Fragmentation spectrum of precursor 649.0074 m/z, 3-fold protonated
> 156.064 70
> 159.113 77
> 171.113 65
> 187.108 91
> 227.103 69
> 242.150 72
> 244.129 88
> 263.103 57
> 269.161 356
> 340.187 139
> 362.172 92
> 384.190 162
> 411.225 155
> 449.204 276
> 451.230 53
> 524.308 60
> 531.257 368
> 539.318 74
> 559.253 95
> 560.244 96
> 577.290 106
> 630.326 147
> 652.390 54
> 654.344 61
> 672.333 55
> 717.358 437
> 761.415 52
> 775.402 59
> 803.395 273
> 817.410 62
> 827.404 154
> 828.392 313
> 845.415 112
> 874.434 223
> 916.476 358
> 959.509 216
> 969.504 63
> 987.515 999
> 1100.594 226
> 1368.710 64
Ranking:
- LGYDKPELALQSVFDIH | high
Mods: none; Precursor error: +0.6 ppm; Bonds covered: 12 of 16; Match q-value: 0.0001; Source protein: Cytochrome c oxidase subunit 5A, mitochondrial (g.8202, A0A1B6EWA9); Residues: 136-152; Residues whose order the peaks leave open: L1-G2, Y3-D4, P6-E7, I16-H17
Identified fragments:
> 156.064 70 [n/a]
> 159.113 77 [int(SV-CO)]
> 171.113 65 [b2]
> 187.108 91 [int(SV)]
> 227.103 69 [int(PE)]
> 242.150 72 [int(LQ)]
> 244.129 88 [int(DK)]
> 263.103 57 [int(FD)]
> 269.161 356 [y2]
> 340.187 139 [int(PEL)]
> 362.172 92 [int(VFD)]
> 384.190 162 [y3]
> 411.225 155 [int(PELA)]
> 449.204 276 [b4]
> 451.230 53 [n/a]
> 524.308 60 [int(PELAL)]
> 531.257 368 [y4]
> 539.318 74 [n/a]
> 559.253 95 [n/a]
> 560.244 96 [n/a]
> 577.290 106 [n/a]
> 630.326 147 [y5]
> 652.390 54 [n/a]
> 654.344 61 [n/a]
> 672.333 55 [n/a]
> 717.358 437 [y6]
> 761.415 52 [n/a]
> 775.402 59 [a7]
> 803.395 273 [b7]
> 817.410 62 [n/a]
> 827.404 154 [y7-H2O]
> 828.392 313 [y7-NH3]
> 845.415 112 [y7]
> 874.434 223 [n/a]
> 916.476 358 [b8]
> 959.509 216 [n/a]
> 969.504 63 [b9-H2O]
> 987.515 999 [b9]
> 1100.594 226 [b10]
> 1368.710 64 [y12]

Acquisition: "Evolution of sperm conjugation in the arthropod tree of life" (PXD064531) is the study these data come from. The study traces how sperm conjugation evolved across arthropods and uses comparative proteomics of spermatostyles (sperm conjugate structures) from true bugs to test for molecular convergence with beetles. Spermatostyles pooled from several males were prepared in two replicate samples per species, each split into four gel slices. Conditions of this sample: organism: Cuerna striata; material: spermatostyles (pooled from several males); extract: SDS-PAGE gel slice, in-gel tryptic digest; fraction: gel slice 3. Digestion of the proteins employed trypsin. The measurements were made on Orbitrap Fusion Lumos.